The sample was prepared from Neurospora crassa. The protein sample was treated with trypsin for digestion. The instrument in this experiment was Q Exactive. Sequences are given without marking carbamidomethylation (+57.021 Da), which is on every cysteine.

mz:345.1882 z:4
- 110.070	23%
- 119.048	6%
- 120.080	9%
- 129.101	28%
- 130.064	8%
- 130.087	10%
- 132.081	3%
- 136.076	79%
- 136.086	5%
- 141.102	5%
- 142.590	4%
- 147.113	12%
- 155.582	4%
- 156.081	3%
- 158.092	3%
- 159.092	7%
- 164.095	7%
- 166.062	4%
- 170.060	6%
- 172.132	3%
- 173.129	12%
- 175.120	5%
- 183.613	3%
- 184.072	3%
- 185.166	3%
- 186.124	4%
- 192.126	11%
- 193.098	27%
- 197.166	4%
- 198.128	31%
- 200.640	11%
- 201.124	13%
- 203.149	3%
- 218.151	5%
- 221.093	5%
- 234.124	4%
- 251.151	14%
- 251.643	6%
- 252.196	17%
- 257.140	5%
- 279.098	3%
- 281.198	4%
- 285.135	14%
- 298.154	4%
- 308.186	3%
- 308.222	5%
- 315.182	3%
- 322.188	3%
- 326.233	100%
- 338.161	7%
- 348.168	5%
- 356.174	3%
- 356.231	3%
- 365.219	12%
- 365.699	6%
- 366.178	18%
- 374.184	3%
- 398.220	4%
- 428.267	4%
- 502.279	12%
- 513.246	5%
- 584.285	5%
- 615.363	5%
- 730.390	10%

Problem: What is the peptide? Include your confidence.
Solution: KWLGYDLHFAK
How sure: 99%

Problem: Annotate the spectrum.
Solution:
immonium H 110.070
immonium F 120.080
y1-H2O 129.101
y1-NH3 130.087
immonium Y 136.076
y1 147.113
immonium W 159.092
y2-NH3 201.124
y2 218.151
y4 2+ 251.643
b2-NH3 298.154
y5 2+ 308.186
b2 315.182
HFA internal 356.174
y3 365.219
y6 2+ 365.699
DLH internal 366.178
LHF internal 398.220
b3 428.267
y4 502.279
DLHF internal 513.246
y5 615.363
y6 730.390

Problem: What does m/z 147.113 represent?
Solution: The ion y1 gives the peak at m/z 147.113; it corresponds to the last residue (K), charge 1+.